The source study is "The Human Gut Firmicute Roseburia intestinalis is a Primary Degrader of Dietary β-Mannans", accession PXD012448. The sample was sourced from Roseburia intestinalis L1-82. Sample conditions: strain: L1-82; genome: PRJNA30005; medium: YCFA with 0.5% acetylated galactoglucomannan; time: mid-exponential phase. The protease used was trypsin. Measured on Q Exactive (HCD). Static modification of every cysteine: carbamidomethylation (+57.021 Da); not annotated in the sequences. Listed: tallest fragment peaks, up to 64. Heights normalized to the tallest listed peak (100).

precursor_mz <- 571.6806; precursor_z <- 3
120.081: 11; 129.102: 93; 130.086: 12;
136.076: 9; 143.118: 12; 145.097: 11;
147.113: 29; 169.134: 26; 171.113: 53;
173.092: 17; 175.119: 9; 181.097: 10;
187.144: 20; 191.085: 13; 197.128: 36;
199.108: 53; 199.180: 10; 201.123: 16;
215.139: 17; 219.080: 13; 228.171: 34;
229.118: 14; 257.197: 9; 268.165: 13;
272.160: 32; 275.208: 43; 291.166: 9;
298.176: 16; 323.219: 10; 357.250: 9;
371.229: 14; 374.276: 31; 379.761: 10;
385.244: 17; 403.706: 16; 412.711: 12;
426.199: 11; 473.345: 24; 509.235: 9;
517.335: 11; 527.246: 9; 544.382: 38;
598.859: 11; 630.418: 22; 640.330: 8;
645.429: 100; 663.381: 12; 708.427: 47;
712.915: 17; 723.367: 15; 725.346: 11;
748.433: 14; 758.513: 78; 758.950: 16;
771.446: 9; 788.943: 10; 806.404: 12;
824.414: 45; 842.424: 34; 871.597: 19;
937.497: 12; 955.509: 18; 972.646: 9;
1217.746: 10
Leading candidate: VPTPTGSTTILTAVVKK [0.95]
PTMs: none
Elemental formula: C77H137N19O24
Theoretical neutral mass: 1712.0084 Da
From protein: Glyceraldehyde-3-phosphate dehydrogenase (gap, C7GDN3)
Protein's organism: Roseburia intestinalis
Stretches of unproven order: V1-P2, P4-T5, G6-S7
Fragment assignments: y6 (645.429), y1-H2O (129.102), y7 (758.513), int AV (171.113), int PT (199.108), y14^2+ (708.427), b9-H2O (824.414), y2 (275.208), y5 (544.382), b2 (197.128), int VK (228.171), b9 (842.424), int TAV (272.160), y3 (374.276), y1 (147.113), a2 (169.134), y4 (473.345), int TI-CO (187.144), y8 (871.597), b10 (955.509), int LTAV (385.244), int TA (173.092), int TI (215.139), y15^2+ (758.950), b3 (298.176), b8-H2O (723.367), int TAVV (371.229), y1-NH3 (130.086), int AV-CO (143.118), b10-H2O (937.497), int TA-CO (145.097), y12 (1217.746), int PT-H2O (181.097), y6^2+ (323.219), y7^2+ (379.761), y3-NH3 (357.250), y2-H2O (257.197), y9 (972.646), b7 (640.330)